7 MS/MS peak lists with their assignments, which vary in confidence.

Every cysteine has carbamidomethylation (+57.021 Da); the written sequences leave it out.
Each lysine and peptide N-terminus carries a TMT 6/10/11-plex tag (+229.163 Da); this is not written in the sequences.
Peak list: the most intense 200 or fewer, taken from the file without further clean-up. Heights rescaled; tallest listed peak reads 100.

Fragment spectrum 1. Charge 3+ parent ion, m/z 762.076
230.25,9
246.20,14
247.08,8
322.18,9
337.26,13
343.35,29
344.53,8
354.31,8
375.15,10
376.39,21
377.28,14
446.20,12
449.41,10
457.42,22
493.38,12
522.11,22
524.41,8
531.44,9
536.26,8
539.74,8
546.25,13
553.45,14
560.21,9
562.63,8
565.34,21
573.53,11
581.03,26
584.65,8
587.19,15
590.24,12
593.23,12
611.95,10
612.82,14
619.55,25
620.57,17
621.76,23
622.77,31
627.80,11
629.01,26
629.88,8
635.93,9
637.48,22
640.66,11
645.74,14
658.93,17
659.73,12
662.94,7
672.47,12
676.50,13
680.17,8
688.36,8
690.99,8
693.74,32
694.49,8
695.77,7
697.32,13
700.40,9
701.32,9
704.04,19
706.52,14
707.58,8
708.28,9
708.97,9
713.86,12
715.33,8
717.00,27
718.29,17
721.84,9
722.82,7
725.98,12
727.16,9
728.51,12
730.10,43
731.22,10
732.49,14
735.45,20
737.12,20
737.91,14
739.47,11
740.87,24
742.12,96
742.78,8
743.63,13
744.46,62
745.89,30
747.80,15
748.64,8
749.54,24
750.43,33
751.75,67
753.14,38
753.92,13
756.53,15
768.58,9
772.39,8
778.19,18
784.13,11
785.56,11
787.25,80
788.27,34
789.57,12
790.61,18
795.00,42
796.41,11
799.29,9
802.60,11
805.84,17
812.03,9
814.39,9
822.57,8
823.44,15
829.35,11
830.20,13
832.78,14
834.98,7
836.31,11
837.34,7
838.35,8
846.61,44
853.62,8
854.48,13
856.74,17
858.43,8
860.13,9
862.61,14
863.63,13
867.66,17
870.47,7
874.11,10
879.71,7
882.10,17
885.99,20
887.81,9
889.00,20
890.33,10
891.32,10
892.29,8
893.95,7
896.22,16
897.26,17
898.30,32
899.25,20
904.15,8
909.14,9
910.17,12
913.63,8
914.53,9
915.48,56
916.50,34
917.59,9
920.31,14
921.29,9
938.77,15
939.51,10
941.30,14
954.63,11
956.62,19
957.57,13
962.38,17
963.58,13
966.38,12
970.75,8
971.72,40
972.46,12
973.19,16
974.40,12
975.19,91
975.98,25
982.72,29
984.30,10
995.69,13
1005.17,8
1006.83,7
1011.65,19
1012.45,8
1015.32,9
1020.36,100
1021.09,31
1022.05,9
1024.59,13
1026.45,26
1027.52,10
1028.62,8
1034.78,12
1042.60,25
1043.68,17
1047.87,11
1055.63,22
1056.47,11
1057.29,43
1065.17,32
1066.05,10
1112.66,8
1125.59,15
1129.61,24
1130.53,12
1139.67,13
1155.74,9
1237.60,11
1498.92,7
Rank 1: IP[Oxidation]LSQEEITLQGHAFEAR - 35% / other - 65%
Neutral mass: 2283.206 Da
Fragment annotation:
* 246.20 = y2
* 343.35 = b1
* 375.15 = y3
* 522.11 = y4
* 565.34 = y10(2+)
* 593.23 = y5
* 621.76 = y11(2+)
* 629.01 = b9(2+)
* 730.10 = y6
* 731.22 = y6 M+1
* 749.54 = b11(2+)
* 778.19 = b12(2+)
* 787.25 = y7
* 788.27 = y7 M+1
* 846.61 = b13(2+)
* 858.43 = y15(2+)
* 882.10 = b14(2+)
* 913.63 = b6
* 915.48 = y8
* 916.50 = y8 M+1
* 971.72 = y17(2+)
* 1020.36 = b16(2+)
* 1042.60 = b7
* 1043.68 = b7 M+1
* 1055.63 = b17(2+)
* 1129.61 = y10
* 1130.53 = y10 M+1
* 1155.74 = b8

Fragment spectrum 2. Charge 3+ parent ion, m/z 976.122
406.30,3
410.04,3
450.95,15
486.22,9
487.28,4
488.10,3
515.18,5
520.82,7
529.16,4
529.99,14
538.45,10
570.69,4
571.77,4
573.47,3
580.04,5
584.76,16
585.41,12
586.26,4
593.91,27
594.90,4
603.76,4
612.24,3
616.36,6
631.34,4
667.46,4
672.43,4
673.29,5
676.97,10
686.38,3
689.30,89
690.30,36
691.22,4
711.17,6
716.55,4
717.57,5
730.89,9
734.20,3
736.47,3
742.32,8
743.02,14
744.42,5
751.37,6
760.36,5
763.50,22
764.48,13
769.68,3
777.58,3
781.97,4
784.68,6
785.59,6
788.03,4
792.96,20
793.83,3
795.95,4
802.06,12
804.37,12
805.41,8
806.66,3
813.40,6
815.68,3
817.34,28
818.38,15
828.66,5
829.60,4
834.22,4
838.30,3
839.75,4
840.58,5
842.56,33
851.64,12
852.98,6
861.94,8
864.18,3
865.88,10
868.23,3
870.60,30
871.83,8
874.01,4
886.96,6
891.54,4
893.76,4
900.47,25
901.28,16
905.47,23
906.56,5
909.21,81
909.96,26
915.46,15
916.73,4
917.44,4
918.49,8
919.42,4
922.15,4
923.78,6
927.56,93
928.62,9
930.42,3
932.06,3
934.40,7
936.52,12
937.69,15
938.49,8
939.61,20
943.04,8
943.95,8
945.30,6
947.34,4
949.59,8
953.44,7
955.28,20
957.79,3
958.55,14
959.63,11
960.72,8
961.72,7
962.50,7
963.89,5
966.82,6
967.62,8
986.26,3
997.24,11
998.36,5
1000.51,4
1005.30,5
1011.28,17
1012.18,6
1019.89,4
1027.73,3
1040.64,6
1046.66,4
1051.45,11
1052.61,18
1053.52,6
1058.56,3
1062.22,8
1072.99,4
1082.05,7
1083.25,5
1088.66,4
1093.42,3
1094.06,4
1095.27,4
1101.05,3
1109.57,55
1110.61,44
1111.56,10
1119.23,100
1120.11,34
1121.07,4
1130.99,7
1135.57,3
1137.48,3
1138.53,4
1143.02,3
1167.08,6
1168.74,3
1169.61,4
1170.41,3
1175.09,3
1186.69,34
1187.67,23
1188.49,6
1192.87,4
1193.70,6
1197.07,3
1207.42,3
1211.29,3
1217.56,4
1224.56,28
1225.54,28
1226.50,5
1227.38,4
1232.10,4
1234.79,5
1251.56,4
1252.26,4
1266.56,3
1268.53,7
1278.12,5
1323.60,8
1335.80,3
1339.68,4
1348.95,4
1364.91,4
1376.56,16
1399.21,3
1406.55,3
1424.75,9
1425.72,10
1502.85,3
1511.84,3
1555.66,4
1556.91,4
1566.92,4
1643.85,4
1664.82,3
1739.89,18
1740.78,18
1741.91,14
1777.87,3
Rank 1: VGETFHASQPSMTVDGFTDPSNSER as its M+1 isotope - 99%
Mods: only the fixed ones; Explained intensity: 44%; Neutral mass: 2925.344 Da (M+1 peak); Order not fixed by the main ion series: V1-T4, A7-S8, P10-S11, P20-E24
Fragment annotation:
* 450.95 = b6(2+)
* 529.99 = b8(2+)
* 593.91 = b9(2+)
* 616.36 = b4
* 689.30 = y6
* 690.30 = y6 M+1
* 763.50 = b5
* 764.48 = b5 M+1
* 792.96 = b13-18(2+)
* 802.06 = b13(2+)
* 804.37 = y7
* 805.41 = y7 M+1
* 842.56 = b14-18(2+)
* 851.64 = b14(2+)
* 870.60 = y16(2+)
* 905.47 = y8
* 906.56 = y8 M+1
* 909.21 = b15(2+)
* 937.69 = b16(2+)
* 1011.28 = b17(2+)
* 1040.64 = b8-18
* 1052.61 = y9
* 1053.52 = y9 M+1
* 1058.56 = b8
* 1109.57 = y10
* 1110.61 = y10 M+1
* 1119.23 = b19(2+)
* 1186.69 = b9
* 1187.67 = b9 M+1
* 1224.56 = y11
* 1323.60 = y12
* 1376.56 = b24(2+)
* 1424.75 = y13
* 1425.72 = y13 M+1
* 1555.66 = y14
* 1739.89 = y16
* 1740.78 = y16 M+1

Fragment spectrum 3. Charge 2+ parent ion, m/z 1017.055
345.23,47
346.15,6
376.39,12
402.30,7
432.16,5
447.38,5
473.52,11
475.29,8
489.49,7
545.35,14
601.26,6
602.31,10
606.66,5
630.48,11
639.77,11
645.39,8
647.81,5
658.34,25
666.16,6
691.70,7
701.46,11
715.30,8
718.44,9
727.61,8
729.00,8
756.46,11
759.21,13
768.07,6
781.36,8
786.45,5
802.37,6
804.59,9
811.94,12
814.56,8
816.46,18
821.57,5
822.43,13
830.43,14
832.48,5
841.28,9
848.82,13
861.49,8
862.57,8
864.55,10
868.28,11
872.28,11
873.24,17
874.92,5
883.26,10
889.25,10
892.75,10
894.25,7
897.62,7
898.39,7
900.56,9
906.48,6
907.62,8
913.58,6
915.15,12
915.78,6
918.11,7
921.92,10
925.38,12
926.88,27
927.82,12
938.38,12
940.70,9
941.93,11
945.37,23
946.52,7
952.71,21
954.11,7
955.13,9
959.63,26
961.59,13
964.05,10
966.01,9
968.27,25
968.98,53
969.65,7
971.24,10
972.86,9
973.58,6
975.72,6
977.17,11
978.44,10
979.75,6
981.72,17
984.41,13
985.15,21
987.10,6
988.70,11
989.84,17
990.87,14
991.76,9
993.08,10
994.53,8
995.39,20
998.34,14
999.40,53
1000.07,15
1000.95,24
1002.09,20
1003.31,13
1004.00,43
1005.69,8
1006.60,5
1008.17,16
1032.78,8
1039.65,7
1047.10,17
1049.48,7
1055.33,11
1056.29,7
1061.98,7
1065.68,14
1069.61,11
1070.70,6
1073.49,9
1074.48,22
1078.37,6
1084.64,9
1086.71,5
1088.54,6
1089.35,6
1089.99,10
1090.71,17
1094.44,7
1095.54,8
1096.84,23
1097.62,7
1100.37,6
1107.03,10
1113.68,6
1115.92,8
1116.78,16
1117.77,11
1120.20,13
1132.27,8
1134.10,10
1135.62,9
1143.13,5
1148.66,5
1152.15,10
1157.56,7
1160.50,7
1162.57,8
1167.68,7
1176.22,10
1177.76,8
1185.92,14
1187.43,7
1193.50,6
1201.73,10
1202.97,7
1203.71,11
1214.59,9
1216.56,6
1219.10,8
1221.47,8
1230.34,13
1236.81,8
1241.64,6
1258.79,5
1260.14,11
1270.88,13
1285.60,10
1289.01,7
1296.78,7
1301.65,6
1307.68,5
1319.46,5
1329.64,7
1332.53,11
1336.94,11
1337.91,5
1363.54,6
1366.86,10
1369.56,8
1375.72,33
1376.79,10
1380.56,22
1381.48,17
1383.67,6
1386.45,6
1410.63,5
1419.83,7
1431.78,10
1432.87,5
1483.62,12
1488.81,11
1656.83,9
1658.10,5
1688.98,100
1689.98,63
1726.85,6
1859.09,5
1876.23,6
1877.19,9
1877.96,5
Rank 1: N[Deamidated]SLISSLEEEVSILNR - 99%
Mods: deamidation on N1; Explained intensity: 23%; Neutral mass: 2032.095 Da; Order not fixed by the main ion series: S12-I13, L14-N15
Fragment annotation:
* 345.23 = b1
* 402.30 = y3
* 432.16 = b2
* 545.35 = b3
* 602.31 = y5
* 630.48 = a4
* 658.34 = b4
* 701.46 = y6
* 814.56 = b6-18
* 830.43 = y7
* 832.48 = b6
* 945.37 = b7
* 946.52 = b7 M+1
* 959.63 = y8
* 1008.17 = precursor-18(2+)
* 1074.48 = b8
* 1088.54 = y9
* 1201.73 = y10
* 1203.71 = b9
* 1332.53 = b10
* 1375.72 = y12
* 1376.79 = y12 M+1
* 1431.78 = b11
* 1432.87 = b11 M+1
* 1488.81 = y13
* 1688.98 = y15
* 1689.98 = y15 M+1
* 1726.85 = b14-18
* 1859.09 = b15

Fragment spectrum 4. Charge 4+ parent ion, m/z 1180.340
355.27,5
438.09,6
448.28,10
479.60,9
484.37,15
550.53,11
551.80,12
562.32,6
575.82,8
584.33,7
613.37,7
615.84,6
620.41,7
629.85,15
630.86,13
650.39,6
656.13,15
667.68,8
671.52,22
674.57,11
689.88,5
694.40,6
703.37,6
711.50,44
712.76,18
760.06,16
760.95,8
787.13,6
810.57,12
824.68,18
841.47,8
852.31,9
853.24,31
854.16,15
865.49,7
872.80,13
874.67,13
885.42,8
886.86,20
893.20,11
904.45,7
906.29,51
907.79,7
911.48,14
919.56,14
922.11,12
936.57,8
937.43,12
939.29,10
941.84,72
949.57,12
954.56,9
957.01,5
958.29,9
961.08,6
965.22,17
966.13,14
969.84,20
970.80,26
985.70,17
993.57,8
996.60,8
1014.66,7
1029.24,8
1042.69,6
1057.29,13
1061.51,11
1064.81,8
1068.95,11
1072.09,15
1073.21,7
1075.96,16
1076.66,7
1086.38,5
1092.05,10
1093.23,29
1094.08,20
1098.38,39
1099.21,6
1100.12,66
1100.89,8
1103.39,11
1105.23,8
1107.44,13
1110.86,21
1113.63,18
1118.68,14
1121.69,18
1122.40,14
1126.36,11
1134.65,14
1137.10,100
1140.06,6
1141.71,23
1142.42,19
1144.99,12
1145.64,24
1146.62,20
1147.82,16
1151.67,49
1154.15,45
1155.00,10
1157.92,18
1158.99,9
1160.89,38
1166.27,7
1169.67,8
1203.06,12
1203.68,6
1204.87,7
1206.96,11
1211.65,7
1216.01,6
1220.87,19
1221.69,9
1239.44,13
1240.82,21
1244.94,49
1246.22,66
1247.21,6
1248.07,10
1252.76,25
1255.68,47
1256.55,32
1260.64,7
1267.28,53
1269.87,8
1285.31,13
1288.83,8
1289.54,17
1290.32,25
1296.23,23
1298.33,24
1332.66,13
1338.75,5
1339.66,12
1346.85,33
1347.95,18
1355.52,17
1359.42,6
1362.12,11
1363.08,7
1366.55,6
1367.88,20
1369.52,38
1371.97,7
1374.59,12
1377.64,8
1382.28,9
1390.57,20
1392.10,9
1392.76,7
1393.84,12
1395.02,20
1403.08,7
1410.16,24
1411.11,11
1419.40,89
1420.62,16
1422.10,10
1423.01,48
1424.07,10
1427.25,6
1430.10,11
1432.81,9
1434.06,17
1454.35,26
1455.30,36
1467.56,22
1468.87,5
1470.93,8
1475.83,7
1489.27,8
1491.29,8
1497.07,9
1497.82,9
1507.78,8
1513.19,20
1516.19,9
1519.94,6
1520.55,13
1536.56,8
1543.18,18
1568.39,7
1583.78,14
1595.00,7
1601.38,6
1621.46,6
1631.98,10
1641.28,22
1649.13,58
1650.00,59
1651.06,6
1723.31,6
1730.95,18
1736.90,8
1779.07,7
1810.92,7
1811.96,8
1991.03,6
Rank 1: KSPLTICYPEYAGSN[Deamidated]TYEEAAAYIQCQFEDLNKR - 80% / other - 20%
Neutral mass: 4717.331 Da
Fragment annotation:
* 629.85 = b7(2+)
* 674.57 = b2
* 711.50 = b8(2+)
* 760.06 = b9(2+)
* 824.68 = b10(2+)
* 874.67 = y5
* 906.29 = b11(2+)
* 941.84 = b12(2+)
* 985.70 = b5
* 1093.23 = y16(2+)
* 1100.12 = y26(3+)
* 1121.69 = b16(2+)
* 1154.15 = y27(3+)
* 1157.92 = y17(2+)
* 1203.06 = b17(2+)
* 1239.44 = y18(2+) or y29-18(3+)
* 1240.82 = b7-18
* 1260.64 = y8-18
* 1289.54 = y19(2+)
* 1346.85 = y20(2+)
* 1367.88 = b20(2+)
* 1390.57 = y21(2+)
* 1419.40 = y22(2+)
* 1520.55 = b23(2+)
* 1536.56 = y24(2+)
* 1649.13 = y26(2+)
* 1730.95 = y27(2+)

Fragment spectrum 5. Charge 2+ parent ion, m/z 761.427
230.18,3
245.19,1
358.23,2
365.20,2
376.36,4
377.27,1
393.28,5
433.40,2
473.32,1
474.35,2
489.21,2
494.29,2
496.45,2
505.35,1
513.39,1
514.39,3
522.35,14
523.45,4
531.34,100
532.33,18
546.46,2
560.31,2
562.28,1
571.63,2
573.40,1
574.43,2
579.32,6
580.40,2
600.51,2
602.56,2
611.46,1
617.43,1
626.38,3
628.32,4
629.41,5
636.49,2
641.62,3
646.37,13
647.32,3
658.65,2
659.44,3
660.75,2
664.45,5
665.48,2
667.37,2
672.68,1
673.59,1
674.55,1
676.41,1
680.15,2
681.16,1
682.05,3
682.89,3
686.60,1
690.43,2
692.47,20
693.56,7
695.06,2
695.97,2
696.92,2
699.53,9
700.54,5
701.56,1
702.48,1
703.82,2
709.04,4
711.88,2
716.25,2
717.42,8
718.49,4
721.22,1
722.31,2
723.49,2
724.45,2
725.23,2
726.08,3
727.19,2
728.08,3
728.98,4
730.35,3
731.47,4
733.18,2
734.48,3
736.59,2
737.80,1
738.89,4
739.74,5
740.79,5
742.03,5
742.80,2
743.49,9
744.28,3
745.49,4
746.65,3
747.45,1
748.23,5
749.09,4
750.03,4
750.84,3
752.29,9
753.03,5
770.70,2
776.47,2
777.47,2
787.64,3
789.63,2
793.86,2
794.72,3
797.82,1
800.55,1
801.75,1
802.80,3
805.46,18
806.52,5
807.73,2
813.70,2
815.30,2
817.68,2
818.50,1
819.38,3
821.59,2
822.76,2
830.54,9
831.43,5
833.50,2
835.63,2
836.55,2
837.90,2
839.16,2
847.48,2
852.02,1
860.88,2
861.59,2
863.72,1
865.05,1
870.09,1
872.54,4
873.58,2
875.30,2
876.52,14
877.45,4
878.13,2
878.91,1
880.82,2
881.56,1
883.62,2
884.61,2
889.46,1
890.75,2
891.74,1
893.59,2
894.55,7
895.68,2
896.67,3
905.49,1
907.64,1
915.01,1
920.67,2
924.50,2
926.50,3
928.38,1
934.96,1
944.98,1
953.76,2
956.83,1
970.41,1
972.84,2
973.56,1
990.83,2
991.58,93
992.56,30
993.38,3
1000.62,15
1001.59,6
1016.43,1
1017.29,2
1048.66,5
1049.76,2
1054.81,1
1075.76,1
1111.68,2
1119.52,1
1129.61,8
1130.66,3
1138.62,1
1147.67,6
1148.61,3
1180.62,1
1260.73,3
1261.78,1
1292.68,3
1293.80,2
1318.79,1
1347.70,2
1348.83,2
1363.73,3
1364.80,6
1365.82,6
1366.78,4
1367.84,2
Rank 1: YEGILAN[Deamidated]GVLSR - 99%
Mods: deamidation on N7; Explained intensity: 54%; Neutral mass: 1520.839 Da; Order not fixed by the main ion series: S11-R12
Fragment annotation:
* 358.23 = y3-17
* 365.20 = a1
* 393.28 = b1
* 474.35 = y4
* 522.35 = b2
* 523.45 = b2 M+1
* 531.34 = y5
* 532.33 = y5 M+1
* 579.32 = b3
* 580.40 = b3 M+1
* 646.37 = y6
* 647.32 = y6 M+1
* 664.45 = a4
* 692.47 = b4
* 693.56 = b4 M+1
* 717.42 = y7
* 718.49 = y7 M+1
* 752.29 = precursor-18(2+)
* 805.46 = b5
* 806.52 = b5 M+1
* 830.54 = y8
* 831.43 = y8 M+1
* 876.52 = b6
* 877.45 = b6 M+1
* 991.58 = b7
* 992.56 = b7 M+1
* 1000.62 = y10
* 1001.59 = y10 M+1
* 1048.66 = b8
* 1049.76 = b8 M+1
* 1111.68 = y11-18
* 1129.61 = y11
* 1147.67 = b9
* 1148.61 = b9 M+1
* 1260.73 = b10
* 1261.78 = b10 M+1

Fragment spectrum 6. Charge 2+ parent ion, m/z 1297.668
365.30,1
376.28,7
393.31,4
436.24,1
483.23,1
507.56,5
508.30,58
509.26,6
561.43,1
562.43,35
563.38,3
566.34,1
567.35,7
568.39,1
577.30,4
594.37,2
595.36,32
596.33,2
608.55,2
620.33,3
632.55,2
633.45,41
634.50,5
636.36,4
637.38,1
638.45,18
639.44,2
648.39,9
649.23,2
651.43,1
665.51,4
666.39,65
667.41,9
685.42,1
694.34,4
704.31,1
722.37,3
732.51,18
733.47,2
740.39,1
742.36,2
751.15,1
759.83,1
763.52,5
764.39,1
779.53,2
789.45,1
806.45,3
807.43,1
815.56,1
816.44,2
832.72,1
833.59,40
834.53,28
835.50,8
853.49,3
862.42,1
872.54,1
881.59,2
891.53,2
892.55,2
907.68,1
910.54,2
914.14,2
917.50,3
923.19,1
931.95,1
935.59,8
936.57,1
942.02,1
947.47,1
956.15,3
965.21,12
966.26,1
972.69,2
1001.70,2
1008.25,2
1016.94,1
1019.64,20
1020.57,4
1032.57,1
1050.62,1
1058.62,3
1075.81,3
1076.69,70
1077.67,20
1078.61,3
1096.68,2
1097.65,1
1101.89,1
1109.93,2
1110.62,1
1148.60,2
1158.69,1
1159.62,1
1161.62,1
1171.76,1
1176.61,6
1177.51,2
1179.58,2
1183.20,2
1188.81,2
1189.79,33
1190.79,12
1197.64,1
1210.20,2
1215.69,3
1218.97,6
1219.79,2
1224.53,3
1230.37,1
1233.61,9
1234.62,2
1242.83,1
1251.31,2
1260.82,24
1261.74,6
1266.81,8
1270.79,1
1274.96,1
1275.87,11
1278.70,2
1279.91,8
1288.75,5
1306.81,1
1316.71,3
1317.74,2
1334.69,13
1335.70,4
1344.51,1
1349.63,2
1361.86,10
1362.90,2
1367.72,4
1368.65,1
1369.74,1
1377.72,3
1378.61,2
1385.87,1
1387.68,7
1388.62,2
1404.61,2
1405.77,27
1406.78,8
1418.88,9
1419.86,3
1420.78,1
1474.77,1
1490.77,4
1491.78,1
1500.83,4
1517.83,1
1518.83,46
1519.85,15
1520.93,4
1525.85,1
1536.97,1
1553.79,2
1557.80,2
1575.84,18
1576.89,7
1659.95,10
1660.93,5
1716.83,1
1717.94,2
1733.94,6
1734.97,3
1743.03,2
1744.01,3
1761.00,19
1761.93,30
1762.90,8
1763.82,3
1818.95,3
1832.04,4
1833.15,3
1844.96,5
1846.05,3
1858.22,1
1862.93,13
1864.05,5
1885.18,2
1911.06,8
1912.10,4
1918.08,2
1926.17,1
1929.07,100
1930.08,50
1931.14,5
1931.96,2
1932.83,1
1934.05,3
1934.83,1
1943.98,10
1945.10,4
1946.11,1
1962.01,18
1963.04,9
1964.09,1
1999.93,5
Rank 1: YDSAPATD[Dehydrated]GSGTALGWTVAWK - 45% / YDSAPATDGS[Dehydrated]GTALGWTVAWK - 35% / other - 20%
Same sequence; the site is what is uncertain.
Neutral mass: 2593.321 Da
Fragment annotation (first sequence):
* 376.28 = y1
* 393.31 = b1
* 508.30 = b2
* 509.26 = b2 M+1
* 562.43 = y2
* 563.38 = y2 M+1
* 567.35 = a3
* 577.30 = b3-18
* 595.36 = b3
* 596.33 = b3 M+1
* 633.45 = y3
* 634.50 = y3 M+1
* 638.45 = a4
* 648.39 = b4-18
* 649.23 = b4-18 M+1
* 666.39 = b4
* 667.41 = b4 M+1
* 732.51 = y4
* 733.47 = y4 M+1
* 763.52 = b5
* 764.39 = b5 M+1
* 806.45 = a6
* 833.59 = y5
* 834.53 = b6
* 835.50 = b6 M+1
* 917.50 = b7-18
* 935.59 = b7
* 936.57 = b7 M+1
* 965.21 = y17(2+)
* 1019.64 = y6
* 1020.57 = y6 M+1
* 1058.62 = y7-18
* 1076.69 = y7
* 1077.67 = y7 M+1
* 1176.61 = b10
* 1177.51 = b10 M+1
* 1189.79 = y8
* 1190.79 = y8 M+1
* 1215.69 = b11-18
* 1233.61 = b11
* 1234.62 = b11 M+1
* 1260.82 = y9
* 1261.74 = y9 M+1
* 1288.75 = precursor-18(2+)
* 1316.71 = b12-18
* 1317.74 = b12-18 M+1
* 1334.69 = b12
* 1335.70 = b12 M+1
* 1361.86 = y10
* 1362.90 = y10 M+1
* 1377.72 = a13
* 1387.68 = b13-18
* 1388.62 = b13-18 M+1
* 1405.77 = b13
* 1406.78 = b13 M+1
* 1418.88 = y11
* 1419.86 = y11 M+1
* 1490.77 = a14
* 1500.83 = b14-18
* 1518.83 = b14
* 1519.85 = b14 M+1
* 1557.80 = b15-18
* 1575.84 = b15
* 1576.89 = b15 M+1
* 1659.95 = y14
* 1660.93 = y14 M+1
* 1733.94 = a16
* 1743.03 = y15-18
* 1761.00 = y15
* 1761.93 = b16
* 1762.90 = b16 M+1
* 1832.04 = y16
* 1833.15 = y16 M+1
* 1844.96 = b17-18
* 1846.05 = b17-18 M+1
* 1862.93 = b17
* 1864.05 = b17 M+1
* 1911.06 = y17-18
* 1929.07 = y17
* 1930.08 = y17 M+1
* 1934.05 = a18
* 1943.98 = b18-18
* 1945.10 = b18-18 M+1
* 1962.01 = b18
* 1963.04 = b18 M+1

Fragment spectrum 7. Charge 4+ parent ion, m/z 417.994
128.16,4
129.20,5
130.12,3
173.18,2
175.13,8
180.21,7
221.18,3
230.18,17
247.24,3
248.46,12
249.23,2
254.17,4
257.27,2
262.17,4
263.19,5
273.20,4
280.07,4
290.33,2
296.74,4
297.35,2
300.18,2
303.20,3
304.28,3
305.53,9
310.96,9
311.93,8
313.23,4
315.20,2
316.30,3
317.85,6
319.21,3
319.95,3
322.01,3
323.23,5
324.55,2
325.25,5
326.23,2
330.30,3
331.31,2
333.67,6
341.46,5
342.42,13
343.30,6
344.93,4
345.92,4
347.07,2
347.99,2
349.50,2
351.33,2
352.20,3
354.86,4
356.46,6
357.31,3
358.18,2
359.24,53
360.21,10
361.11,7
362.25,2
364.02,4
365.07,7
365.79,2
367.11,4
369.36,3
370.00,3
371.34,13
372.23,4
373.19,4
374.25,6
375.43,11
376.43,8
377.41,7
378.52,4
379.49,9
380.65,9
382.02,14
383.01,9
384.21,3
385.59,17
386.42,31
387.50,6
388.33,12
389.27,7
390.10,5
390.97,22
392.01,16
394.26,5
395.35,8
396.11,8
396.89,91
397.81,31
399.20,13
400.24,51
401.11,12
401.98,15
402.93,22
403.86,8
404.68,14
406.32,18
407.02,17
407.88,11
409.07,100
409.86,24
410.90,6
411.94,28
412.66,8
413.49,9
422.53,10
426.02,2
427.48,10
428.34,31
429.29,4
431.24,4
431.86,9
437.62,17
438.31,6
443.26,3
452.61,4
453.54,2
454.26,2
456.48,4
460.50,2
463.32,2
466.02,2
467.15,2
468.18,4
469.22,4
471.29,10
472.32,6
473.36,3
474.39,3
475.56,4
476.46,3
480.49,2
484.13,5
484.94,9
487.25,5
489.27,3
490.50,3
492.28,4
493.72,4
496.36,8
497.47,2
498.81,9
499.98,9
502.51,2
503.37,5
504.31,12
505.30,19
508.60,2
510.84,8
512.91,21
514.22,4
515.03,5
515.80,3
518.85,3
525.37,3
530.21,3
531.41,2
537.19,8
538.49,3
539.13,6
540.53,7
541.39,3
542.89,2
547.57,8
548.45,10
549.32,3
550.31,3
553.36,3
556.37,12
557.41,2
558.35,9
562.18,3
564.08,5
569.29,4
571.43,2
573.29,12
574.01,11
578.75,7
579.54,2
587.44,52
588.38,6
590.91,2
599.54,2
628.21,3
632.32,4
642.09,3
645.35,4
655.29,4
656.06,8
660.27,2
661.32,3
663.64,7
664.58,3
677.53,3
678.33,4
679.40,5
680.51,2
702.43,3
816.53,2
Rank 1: IAGSSGNKHPSR - 99%
Mods: only the fixed ones; Explained intensity: 20%; Neutral mass: 1667.947 Da; Cleavage: one end was not made by the enzyme; Order not fixed by the main ion series: I1-G3
Fragment annotation:
* 175.13 = y1
* 262.17 = y2
* 359.24 = y3
* 360.21 = y3 M+1
* 386.42 = a2
* 409.07 = b7(2+)
* 427.48 = y5(2+)
* 471.29 = b3
* 512.91 = y7(2+)
* 556.37 = y8(2+)
* 558.35 = b4
* 587.44 = b8(2+)
* 645.35 = b5
* 702.43 = b6

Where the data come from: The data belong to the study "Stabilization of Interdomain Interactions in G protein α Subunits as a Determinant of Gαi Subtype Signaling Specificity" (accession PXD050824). The sample derives from Homo sapiens. The proteins had been digested by trypsin. Run on Orbitrap Fusion, fragmented with CID. Fragments were measured at unit resolution, so match them within 0.5 m/z.